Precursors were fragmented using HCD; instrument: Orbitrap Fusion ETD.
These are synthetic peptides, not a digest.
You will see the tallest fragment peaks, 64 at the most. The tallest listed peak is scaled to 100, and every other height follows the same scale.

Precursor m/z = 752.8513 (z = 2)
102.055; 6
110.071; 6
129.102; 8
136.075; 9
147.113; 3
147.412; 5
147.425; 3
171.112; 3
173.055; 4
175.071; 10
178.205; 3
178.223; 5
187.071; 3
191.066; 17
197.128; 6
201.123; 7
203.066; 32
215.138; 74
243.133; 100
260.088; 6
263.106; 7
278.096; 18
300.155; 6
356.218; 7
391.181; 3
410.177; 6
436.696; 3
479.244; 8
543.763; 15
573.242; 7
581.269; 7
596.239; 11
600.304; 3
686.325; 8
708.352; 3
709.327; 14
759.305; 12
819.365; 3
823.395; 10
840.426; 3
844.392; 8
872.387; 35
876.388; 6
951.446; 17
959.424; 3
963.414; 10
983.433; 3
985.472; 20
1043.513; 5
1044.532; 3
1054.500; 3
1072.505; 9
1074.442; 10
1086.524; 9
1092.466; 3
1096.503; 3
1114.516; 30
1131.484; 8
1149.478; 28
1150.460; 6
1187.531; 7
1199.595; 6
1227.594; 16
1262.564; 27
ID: LELGESGHQYLSDG, high
Molecular formula: C64H97N17O25 | Calculated mass: 1503.6842 Da | Share of listed intensity explained: 69% | Neutral mass: 1503.688 Da | Cleavage: one end was not made by the enzyme | Residues whose order the peaks leave open: L1-E2, D13-G14
What each peak is:
243.133 b2
215.138 a2
203.066 SD internal
1114.516 b10
1149.478 y11
1262.564 y12
278.096 y3
951.446 b9
191.066 y2
1227.594 b11
175.071 SD-CO internal
1074.442 y10-H2O
963.414 y9
823.395 b8
1086.524 a10
136.075 Imm-Y
686.325 b7
1131.484 y11-H2O
356.218 b3
201.123 LS internal
410.177 y7^2
110.071 Imm-H
260.088 y3-H2O
102.055 Imm-E
876.388 y8
300.155 ELG internal
1199.595 a11
173.055 y2-H2O
187.071 GE internal
171.112 LG internal
1092.466 y10
1096.503 b10-H2O
819.365 y7
391.181 y4